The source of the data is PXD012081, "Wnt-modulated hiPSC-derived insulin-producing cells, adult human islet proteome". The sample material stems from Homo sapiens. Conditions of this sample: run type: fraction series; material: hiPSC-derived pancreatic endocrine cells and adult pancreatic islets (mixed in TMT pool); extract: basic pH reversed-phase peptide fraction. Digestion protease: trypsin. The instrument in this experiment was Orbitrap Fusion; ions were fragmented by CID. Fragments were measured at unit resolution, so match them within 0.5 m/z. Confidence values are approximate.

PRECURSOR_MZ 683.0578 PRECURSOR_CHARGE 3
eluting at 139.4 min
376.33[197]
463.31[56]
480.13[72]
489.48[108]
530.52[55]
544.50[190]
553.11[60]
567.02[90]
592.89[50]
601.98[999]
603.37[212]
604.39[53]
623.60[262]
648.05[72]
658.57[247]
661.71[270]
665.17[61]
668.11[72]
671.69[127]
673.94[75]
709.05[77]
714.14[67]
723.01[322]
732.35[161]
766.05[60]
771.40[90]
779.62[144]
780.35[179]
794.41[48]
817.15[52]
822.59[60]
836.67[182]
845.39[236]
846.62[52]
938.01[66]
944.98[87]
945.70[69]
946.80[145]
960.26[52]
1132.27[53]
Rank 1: [TMT6plex]-RIPSGAFEDLENLK[TMT6plex] (confidence 99%)
Formula: C86[13C]8H153N21[15N]2O27
Calculated monoisotopic mass: 2046.1515 Da
Precursor mass error: +0.0 ppm
Bonds covered: 6 of 13
Species: Homo sapiens
Measured neutral mass: 2046.152 Da
Assignments: 376.33 y1, 489.48 y2, 544.50 b8^2, 592.89 b9-18^2, 601.98 b9^2, 603.37 y3, 604.39 y3 isotope, 658.57 b10^2, 673.94 y10-18^2, 723.01 b11^2, 732.35 y4, 766.05 y12-18^2, 771.40 b12-17^2 or b12-18^2, 780.35 b12^2, 794.41 b6-17, 822.59 y13-18^2, 836.67 b13^2, 845.39 y5